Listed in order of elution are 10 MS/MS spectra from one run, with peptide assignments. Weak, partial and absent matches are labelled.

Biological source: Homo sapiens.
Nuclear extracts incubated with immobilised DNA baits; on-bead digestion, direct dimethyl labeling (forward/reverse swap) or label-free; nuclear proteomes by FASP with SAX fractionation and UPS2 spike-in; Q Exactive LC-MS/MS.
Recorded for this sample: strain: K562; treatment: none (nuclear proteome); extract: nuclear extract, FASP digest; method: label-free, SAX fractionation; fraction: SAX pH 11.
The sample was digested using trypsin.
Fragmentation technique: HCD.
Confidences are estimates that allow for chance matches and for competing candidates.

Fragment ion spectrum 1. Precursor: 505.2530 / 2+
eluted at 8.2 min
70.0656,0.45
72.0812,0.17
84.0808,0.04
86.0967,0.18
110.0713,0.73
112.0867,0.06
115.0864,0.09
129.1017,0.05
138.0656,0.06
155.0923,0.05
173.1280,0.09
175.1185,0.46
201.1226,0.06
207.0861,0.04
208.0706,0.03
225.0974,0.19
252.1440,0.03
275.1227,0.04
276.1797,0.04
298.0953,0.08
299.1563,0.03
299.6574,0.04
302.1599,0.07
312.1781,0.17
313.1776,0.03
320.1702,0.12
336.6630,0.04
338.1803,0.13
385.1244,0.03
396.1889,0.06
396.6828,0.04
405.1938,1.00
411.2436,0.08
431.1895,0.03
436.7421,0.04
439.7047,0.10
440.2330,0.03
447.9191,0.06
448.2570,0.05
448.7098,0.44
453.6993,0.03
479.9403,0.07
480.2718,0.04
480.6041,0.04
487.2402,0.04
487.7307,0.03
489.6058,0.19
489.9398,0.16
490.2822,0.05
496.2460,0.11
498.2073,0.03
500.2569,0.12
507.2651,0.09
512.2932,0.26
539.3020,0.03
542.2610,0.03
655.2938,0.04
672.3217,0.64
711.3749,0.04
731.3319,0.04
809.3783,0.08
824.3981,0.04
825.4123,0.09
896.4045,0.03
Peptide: LSHC(+57.02)TVHR
Assignment confidence: very strong, 99%
Order not shown by the fragments: none
Explained peaks:
  72.0812 immonium V
  86.0967 immonium L/I
  110.0713 immonium H
  112.0867 immonium R-NH3
  173.1280 a2
  175.1185 y1
  201.1226 b2
  207.0861 internal SH-H2O
  225.0974 internal SH
  298.0953 internal HC(+57.02)
  312.1781 y2
  320.1702 b3-H2O
  336.6630 y5^2+
  338.1803 b3
  385.1244 internal SHC(+57.02)
  396.1889 y6-H2O^2+
  396.6828 y6-NH3^2+
  405.1938 y6^2+
  411.2436 y3
  439.7047 y7-H2O^2+
  448.7098 y7^2+
  496.2460 parent-H2O^2+
  498.2073 b4
  512.2932 y4
  655.2938 y5-NH3
  672.3217 y5
  809.3783 y6
  896.4045 y7

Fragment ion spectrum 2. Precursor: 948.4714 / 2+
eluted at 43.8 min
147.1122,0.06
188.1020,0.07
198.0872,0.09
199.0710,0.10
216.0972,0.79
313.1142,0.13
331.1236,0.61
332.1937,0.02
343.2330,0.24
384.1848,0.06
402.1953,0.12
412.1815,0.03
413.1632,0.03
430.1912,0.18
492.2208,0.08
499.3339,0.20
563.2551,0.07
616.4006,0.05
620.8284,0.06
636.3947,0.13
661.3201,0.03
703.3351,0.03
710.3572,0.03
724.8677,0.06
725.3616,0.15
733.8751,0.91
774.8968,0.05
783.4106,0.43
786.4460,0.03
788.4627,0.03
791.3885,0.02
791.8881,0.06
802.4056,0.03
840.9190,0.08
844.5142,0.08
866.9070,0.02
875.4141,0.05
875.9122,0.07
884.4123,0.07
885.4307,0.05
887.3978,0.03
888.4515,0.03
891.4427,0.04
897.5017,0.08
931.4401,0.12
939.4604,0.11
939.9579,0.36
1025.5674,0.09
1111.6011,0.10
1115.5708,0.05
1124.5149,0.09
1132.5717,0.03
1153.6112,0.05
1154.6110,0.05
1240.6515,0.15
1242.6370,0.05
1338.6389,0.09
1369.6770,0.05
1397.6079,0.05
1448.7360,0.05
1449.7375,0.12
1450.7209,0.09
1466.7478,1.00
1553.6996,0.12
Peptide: NTDVPESQQNFHRPVK
Assignment confidence: very strong, 99%
Order not shown by the fragments: N10-F11, P14-V15
Explained peaks:
  147.1122 y1
  188.1020 a2
  198.0872 b2-H2O
  199.0710 b2-NH3
  216.0972 b2
  313.1142 b3-H2O
  331.1236 b3
  343.2330 y3
  402.1953 a4
  412.1815 b4-H2O
  413.1632 b4-NH3
  430.1912 b4
  499.3339 y4
  620.8284 y10^2+
  636.3947 y5
  724.8677 y12-H2O^2+
  725.3616 y12-NH3^2+
  733.8751 y12^2+
  774.8968 y13-NH3^2+
  783.4106 y13^2+
  840.9190 y14^2+
  866.9070 b15-NH3^2+
  875.4141 b15^2+
  875.9122 b15^2+ isotope
  891.4427 y15^2+
  897.5017 y7
  939.4604 parent-H2O^2+
  939.9579 parent-NH3^2+
  1025.5674 y8
  1153.6112 y9
  1154.6110 y9 isotope
  1240.6515 y10
  1369.6770 y11
  1397.6079 b12
  1448.7360 y12-H2O
  1466.7478 y12
  1553.6996 b13

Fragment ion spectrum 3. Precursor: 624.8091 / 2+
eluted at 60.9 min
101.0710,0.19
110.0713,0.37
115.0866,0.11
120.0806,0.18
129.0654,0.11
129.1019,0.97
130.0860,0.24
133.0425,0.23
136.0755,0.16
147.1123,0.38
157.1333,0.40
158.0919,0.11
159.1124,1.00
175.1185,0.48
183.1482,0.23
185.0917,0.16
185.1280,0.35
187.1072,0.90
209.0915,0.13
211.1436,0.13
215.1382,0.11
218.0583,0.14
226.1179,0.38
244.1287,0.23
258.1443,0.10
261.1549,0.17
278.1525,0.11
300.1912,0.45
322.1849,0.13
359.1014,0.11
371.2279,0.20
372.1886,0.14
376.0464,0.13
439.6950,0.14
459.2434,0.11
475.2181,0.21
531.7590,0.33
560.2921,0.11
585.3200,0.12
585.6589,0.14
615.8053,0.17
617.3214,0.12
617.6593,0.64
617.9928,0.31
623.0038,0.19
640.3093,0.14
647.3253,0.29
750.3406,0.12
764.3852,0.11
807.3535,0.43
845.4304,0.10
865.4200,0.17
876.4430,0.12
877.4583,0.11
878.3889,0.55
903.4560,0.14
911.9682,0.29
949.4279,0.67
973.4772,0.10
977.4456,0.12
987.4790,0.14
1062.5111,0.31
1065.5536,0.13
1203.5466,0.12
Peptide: SVLAAC(+57.02)STHFR
Assignment confidence: very strong, 99%
Order not shown by the fragments: S1-V2
Explained peaks:
  110.0713 immonium H
  120.0806 immonium F
  133.0425 immonium C(cam)
  157.1333 internal LA-CO
  158.0919 y1-NH3
  159.1124 a2
  175.1185 y1
  185.1280 internal LA
  187.1072 b2
  300.1912 b3
  322.1849 y2
  371.2279 b4
  439.6950 y7^2+
  459.2434 y3
  475.2181 y8^2+
  531.7590 y9^2+
  560.2921 y4
  615.8053 parent-H2O^2+
  647.3253 y5
  807.3535 y6
  878.3889 y7
  949.4279 y8
  1062.5111 y9

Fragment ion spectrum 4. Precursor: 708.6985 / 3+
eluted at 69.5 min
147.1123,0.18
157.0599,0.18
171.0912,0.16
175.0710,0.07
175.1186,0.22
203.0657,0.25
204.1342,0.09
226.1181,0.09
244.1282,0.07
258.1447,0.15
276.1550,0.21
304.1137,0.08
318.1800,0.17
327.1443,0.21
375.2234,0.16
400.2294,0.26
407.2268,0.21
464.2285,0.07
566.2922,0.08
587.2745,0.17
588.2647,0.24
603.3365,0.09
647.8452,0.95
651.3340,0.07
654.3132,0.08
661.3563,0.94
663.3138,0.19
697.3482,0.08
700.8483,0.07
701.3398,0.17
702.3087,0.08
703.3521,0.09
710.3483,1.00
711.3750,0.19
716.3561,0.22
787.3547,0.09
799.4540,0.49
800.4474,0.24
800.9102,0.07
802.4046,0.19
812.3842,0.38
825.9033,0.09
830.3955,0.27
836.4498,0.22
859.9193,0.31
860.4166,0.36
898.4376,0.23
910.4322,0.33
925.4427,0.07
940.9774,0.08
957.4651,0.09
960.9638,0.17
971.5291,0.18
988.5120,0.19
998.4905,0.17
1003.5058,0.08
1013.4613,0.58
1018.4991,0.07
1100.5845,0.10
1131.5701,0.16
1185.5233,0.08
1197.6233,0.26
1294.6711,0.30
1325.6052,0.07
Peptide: KDAGTDKNPPETAPVEVVEK
Assignment confidence: very strong, 99%
Order not shown by the fragments: A3-D6, T12-A13, P14-V15
Explained peaks:
  147.1123 y1
  226.1181 b2-H2O
  244.1282 b2
  258.1447 y2-H2O
  276.1550 y2
  375.2234 y3
  400.2294 y7^2+
  464.2285 b9^2+
  588.2647 b6
  603.3365 y5
  647.8452 y12^2+
  654.3132 b13-H2O^2+
  663.3138 b13^2+
  716.3561 b7
  799.4540 y7
  802.4046 a8
  812.3842 b8-H2O
  825.9033 b16^2+
  830.3955 b8
  910.4322 b9-NH3
  940.9774 y18^2+
  971.5291 y9
  998.4905 y19^2+
  1100.5845 y10
  1197.6233 y11
  1294.6711 y12

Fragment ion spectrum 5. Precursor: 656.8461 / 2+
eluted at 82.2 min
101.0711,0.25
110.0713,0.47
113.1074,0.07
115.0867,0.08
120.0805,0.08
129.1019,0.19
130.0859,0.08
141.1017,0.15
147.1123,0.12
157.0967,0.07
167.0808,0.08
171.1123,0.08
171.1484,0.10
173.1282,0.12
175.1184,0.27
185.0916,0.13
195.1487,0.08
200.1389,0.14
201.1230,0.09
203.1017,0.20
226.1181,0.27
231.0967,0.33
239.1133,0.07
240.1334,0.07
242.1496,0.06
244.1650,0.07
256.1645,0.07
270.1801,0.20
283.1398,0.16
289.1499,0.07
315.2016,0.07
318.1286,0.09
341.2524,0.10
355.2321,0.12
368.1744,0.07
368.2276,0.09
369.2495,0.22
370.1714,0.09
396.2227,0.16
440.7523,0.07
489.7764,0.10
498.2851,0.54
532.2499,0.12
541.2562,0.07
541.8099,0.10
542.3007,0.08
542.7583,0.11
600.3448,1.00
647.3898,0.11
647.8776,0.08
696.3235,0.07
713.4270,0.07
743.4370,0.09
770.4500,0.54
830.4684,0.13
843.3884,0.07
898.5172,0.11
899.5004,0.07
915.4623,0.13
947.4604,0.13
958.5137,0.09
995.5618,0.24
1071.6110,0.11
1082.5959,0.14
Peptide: TESPQGLPTVQR
Assignment confidence: very strong, 99%
Order not shown by the fragments: T1-E2, P4-Q5, P8-Q11
Explained peaks:
  101.0711 immonium Q
  157.0967 internal SP-CO
  167.0808 internal SP-H2O
  171.1123 internal GL
  173.1282 internal TV-CO
  175.1184 y1
  185.0916 internal SP
  201.1230 internal TV
  203.1017 a2
  226.1181 internal PQ
  231.0967 b2
  283.1398 internal PQG
  318.1286 b3
  370.1714 internal SPQG
  396.2227 internal PQGL
  440.7523 y8-H2O^2+
  498.2851 y9^2+
  600.3448 y5
  696.3235 b7-NH3
  713.4270 y6
  770.4500 y7
  995.5618 y9
  1082.5959 y10

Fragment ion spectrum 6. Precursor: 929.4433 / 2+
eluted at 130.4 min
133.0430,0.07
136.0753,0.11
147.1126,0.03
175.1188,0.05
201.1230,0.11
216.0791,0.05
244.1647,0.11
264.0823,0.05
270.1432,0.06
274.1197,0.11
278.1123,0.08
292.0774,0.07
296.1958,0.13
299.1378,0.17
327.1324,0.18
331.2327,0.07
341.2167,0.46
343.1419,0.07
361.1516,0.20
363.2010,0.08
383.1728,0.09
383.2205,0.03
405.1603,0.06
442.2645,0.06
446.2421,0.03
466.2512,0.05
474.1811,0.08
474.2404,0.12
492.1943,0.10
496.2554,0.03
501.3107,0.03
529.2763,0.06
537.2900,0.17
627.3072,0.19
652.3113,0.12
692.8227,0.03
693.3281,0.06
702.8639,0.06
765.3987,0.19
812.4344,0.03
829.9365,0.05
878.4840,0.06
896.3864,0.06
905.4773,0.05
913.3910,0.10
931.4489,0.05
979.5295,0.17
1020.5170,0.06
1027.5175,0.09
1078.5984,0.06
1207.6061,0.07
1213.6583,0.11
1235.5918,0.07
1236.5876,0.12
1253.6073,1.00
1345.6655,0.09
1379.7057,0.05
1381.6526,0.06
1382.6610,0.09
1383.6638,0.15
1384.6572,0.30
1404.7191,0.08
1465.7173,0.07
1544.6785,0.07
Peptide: ISLC(+57.02)MPESQQQNTPPK
Assignment confidence: very strong, 99%
Order not shown by the fragments: I1-S2, P6-E7, S8-N12
Explained peaks:
  133.0430 immonium C(cam)
  147.1126 y1
  201.1230 b2
  244.1647 y2
  264.0823 internal C(+57.02)M-CO
  274.1197 internal LC(+57.02)
  292.0774 internal C(+57.02)M
  296.1958 b3-H2O
  341.2167 y3
  343.1419 internal SLC(+57.02)-H2O
  361.1516 internal SLC(+57.02)
  405.1603 internal LC(+57.02)M
  442.2645 y4
  446.2421 a4
  474.2404 b4
  492.1943 internal SLC(+57.02)M
  627.3072 y11^2+
  692.8227 y12^2+
  1027.5175 y9
  1235.5918 y11-H2O
  1236.5876 y11-NH3
  1253.6073 y11
  1384.6572 y12
  1544.6785 y13

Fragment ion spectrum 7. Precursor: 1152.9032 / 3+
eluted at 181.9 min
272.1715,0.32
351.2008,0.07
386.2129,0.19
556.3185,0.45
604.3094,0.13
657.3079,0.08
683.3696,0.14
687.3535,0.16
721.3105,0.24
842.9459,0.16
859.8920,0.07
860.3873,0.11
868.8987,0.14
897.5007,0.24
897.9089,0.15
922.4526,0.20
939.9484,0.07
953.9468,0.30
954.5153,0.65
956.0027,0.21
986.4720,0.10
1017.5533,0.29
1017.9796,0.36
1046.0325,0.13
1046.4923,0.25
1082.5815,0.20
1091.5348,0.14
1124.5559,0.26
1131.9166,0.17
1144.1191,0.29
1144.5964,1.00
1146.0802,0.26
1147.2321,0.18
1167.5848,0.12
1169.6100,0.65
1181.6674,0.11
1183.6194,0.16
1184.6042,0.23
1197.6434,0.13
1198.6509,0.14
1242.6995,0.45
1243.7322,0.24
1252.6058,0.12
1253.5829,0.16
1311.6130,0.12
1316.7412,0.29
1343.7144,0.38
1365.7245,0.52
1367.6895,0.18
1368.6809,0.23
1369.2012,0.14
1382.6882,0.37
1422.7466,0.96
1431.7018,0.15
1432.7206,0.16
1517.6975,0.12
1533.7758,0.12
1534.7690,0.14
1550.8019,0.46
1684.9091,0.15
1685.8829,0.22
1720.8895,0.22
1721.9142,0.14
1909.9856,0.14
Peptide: GM(+15.99)QGPPHPHGIQGGPGSQGIQGPVSQGPLMGLNPR
Assignment confidence: strong, 90%
Order not shown by the fragments: G1-H7, P8-Q12, G13-Q18, G19-I20, P23-V24, P28-L29, G31-L32, P34-R35
Explained peaks:
  272.1715 y2
  386.2129 y3
  556.3185 y5
  657.3079 b7-CH4SO
  683.3696 y13^2+
  687.3535 y6
  721.3105 b7
  859.8920 b18-H2O^2+
  860.3873 b18-NH3^2+
  868.8987 b18^2+
  897.5007 y8
  953.9468 b20^2+
  954.5153 y9
  1017.9796 b21^2+
  1046.4923 b22^2+
  1082.5815 y10
  1147.2321 parent-NH3^3+
  1169.6100 y11
  1253.5829 b12
  1365.7245 y13
  1368.6809 y28^2+
  1422.7466 y14
  1533.7758 y15-NH3
  1534.7690 y15-NH3 isotope
  1550.8019 y15
  1720.8895 y17

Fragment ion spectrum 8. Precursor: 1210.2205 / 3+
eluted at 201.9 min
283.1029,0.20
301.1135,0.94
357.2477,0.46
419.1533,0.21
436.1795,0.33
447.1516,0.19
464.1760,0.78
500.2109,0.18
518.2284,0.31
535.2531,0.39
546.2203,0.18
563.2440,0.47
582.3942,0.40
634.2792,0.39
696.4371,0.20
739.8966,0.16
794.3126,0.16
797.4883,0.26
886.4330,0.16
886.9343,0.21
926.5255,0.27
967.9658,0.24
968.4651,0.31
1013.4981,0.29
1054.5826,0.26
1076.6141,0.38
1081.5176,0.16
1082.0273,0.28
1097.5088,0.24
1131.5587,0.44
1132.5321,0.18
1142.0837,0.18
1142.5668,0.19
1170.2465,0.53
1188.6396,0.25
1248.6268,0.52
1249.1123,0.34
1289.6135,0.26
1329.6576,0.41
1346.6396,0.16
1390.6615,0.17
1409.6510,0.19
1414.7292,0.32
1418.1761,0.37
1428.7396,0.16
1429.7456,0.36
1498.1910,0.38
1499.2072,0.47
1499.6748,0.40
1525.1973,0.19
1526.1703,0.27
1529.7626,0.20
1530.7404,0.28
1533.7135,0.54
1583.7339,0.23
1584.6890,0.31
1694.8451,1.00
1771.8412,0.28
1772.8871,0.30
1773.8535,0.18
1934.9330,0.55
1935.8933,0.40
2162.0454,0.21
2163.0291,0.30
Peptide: N(+0.98)GQYVAC(+57.02)GSNC(+57.02)GVVNIYNQDSC(+57.02)LQETNPKPIK
Assignment confidence: moderate, 75%
Other contenders: NGQ(+0.98)YVAC(+57.02)GSNC(+57.02)GVVNIYNQDSC(+57.02)LQETNPKPIK (very weak, 25%)
Explained peaks (top candidate):
  283.1029 b3-H2O
  301.1135 b3
  357.2477 y3
  436.1795 a4
  447.1516 b4-NH3
  464.1760 b4
  535.2531 a5
  546.2203 b5-NH3
  563.2440 b5
  582.3942 y5
  634.2792 b6
  696.4371 y6
  794.3126 b7
  797.4883 y7
  886.4330 y15^2+
  886.9343 y15^2+ isotope
  926.5255 y8
  967.9658 y16^2+
  968.4651 y16^2+ isotope
  1054.5826 y9
  1081.5176 y18^2+
  1082.0273 y18^2+ isotope
  1409.6510 y25-NH3^2+
  1414.7292 y12
  1418.1761 y25^2+
  1498.1910 y26^2+
  1525.1973 y27-NH3^2+
  1529.7626 y13
  1533.7135 y27^2+
  1771.8412 y15
  1934.9330 y16
  2162.0454 y18

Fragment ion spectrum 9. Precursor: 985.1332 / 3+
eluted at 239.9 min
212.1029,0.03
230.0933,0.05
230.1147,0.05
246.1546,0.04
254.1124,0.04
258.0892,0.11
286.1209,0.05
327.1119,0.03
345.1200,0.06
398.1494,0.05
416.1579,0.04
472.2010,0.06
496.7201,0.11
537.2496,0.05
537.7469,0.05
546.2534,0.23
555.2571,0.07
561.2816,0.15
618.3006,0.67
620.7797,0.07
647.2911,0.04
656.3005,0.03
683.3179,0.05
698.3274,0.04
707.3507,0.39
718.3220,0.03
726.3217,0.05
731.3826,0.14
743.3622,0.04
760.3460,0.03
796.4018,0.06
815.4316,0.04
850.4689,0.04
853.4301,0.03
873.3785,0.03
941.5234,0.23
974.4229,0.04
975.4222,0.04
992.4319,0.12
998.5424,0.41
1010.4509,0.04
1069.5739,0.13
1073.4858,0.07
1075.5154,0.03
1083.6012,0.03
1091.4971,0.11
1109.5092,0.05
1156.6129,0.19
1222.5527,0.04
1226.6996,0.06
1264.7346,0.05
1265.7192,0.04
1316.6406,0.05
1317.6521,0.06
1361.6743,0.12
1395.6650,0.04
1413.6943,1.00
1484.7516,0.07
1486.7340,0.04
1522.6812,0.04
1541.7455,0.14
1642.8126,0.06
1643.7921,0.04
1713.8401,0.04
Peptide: QTSATSTTMTVMATGAPC(+57.02)SAGPLLGPSMAR
Assignment confidence: very strong, 99%
Order not shown by the fragments: Q1-T2, S3-T10, P22-L23, P26-M28, A29-R30
Explained peaks:
  212.1029 b2-H2O
  230.0933 internal PC(+57.02)-CO
  230.1147 b2
  246.1546 y2
  258.0892 internal PC(+57.02)
  327.1119 internal PC(+57.02)S-H2O
  345.1200 internal PC(+57.02)S
  416.1579 internal APC(+57.02)S
  472.2010 b5-NH3
  561.2816 y5
  618.3006 y6
  707.3507 y14^2+
  731.3826 y7
  760.3460 b8-H2O
  941.5234 y9
  992.4319 b10-H2O
  998.5424 y10
  1010.4509 b10
  1069.5739 y11
  1091.4971 b11-H2O
  1109.5092 b11
  1156.6129 y12
  1222.5527 b12-H2O
  1316.6406 y13
  1317.6521 y13 isotope
  1395.6650 y14-H2O
  1413.6943 y14
  1484.7516 y15
  1522.6812 b16-H2O
  1541.7455 y16
  1642.8126 y17
  1713.8401 y18

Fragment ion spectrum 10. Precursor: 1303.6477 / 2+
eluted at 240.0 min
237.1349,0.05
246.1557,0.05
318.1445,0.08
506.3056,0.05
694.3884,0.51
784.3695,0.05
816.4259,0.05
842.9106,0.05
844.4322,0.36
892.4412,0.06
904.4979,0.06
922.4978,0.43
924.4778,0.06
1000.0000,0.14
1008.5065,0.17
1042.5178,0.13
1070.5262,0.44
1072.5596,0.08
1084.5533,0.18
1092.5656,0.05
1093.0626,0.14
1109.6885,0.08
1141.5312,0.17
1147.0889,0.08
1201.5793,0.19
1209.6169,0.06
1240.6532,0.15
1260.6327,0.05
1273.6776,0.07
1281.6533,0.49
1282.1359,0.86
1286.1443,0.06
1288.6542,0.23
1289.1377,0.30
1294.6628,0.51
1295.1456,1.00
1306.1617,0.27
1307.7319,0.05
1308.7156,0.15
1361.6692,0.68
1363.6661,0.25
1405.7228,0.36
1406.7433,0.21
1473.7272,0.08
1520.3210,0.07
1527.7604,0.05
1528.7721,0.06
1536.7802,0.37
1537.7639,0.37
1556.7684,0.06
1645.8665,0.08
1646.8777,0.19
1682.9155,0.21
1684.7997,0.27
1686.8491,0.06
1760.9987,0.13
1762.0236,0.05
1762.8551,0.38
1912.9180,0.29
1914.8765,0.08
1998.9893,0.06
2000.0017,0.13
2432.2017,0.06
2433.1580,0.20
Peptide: STFSPAPRPEMPGTVEVESTFLAR
Assignment confidence: very strong, 99%
Order not shown by the fragments: S1-T2, F3-S4, P5-A6, P7-R8, P9-E10, P12-E16, S19-T20, F21-L22
Explained peaks:
  246.1557 y2
  318.1445 b3-H2O
  506.3056 y4
  694.3884 y6
  842.9106 b16^2+
  844.4322 b8
  892.4412 b17^2+
  904.4979 y8-H2O
  922.4978 y8
  1000.0000 y18-NH3^2+
  1008.5065 y18^2+
  1070.5262 b10
  1092.5656 y20^2+
  1201.5793 b11
  1209.6169 y22^2+
  1294.6628 parent-H2O^2+
  1295.1456 parent-NH3^2+
  1405.7228 y13
  1536.7802 y14
  1537.7639 b15-H2O
  1684.7997 b16
  1762.8551 y16
  1912.9180 b18
  1998.9893 y18-NH3
  2000.0017 y18-NH3 isotope
  2432.2017 b23